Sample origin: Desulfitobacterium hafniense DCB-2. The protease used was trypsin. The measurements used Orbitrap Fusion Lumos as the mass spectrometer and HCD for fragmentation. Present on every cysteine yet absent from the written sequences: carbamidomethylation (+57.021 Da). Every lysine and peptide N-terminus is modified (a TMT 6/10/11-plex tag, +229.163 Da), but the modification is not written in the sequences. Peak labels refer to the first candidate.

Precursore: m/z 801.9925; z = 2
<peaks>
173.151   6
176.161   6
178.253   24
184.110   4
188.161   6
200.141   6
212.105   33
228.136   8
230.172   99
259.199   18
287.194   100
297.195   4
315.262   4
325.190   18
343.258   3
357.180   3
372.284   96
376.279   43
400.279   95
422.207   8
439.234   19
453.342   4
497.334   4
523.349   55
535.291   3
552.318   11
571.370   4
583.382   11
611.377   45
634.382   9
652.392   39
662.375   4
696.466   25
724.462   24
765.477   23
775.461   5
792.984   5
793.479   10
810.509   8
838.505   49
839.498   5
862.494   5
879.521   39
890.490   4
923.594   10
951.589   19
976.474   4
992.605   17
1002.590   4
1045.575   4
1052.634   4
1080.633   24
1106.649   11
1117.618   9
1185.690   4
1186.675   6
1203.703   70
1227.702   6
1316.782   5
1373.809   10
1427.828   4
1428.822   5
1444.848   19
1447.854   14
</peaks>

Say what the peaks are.
376.279: y1, 523.349: y2, 652.392: y3, 765.477: y4, 879.521: y5, 992.605: y6, 1106.649: y7, 1203.703: y8, 1316.782: y9, 287.194: b1, 400.279: b2, 497.334: b3, 611.377: b4, 724.462: b5, 838.505: b6, 951.589: b7, 1080.633: b8, 1227.702: b9, 634.382: y3-H2O, 862.494: y5-NH3, 1185.690: y8-H2O, 1186.675: y8-NH3, 259.199: a1, 372.284: a2, 583.382: a4, 696.466: a5, 810.509: a6, 923.594: a7, 1052.634: a8, 792.984: p-H2O(2+), 793.479: p-NH3(2+), 184.110: PN-CO internal, 200.141: NI-CO internal, 212.105: PN internal, 228.136: NI internal, 325.190: LPN internal, 357.180: NIE internal, 439.234: PNIN internal, 552.318: PNINI internal, 230.172: cleaved tag

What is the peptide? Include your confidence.
GLPNINIEFK
How sure: 0.99